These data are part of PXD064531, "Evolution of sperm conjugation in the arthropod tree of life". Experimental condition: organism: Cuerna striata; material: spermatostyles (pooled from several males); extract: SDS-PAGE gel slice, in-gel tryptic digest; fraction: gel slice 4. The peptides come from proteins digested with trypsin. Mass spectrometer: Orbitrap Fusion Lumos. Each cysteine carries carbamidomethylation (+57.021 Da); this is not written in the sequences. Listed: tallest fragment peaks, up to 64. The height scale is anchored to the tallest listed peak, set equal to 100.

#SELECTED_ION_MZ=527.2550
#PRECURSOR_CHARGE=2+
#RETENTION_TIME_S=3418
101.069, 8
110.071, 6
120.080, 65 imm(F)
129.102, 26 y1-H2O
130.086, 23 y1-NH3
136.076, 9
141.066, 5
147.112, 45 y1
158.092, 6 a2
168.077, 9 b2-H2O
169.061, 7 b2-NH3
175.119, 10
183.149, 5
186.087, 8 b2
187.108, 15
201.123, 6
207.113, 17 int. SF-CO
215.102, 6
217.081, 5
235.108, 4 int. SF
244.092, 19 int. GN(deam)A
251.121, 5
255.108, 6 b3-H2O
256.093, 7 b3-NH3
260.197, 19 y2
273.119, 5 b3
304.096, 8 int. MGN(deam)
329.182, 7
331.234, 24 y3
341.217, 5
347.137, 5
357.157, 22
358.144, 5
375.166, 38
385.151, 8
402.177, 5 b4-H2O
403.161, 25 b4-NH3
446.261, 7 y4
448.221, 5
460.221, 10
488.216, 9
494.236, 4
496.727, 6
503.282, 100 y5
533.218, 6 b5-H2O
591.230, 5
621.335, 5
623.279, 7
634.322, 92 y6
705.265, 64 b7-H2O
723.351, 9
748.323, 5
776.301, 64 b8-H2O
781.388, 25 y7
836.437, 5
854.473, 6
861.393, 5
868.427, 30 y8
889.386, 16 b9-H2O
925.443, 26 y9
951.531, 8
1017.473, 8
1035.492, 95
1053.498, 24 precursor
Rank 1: QGSFMGN(deam)AIK (confidence 99%)
Molecular formula: C45H72N12O15S
Calculated mass: 1052.4961 Da
Precursor mass error: -0.6 ppm
Intensity explained: 69%
Bond coverage: 9 of 9
From protein: Glutathione peroxidase (g.31345, A0A1B6FCX6)
Location: 123-132
Order not shown by the fragments: none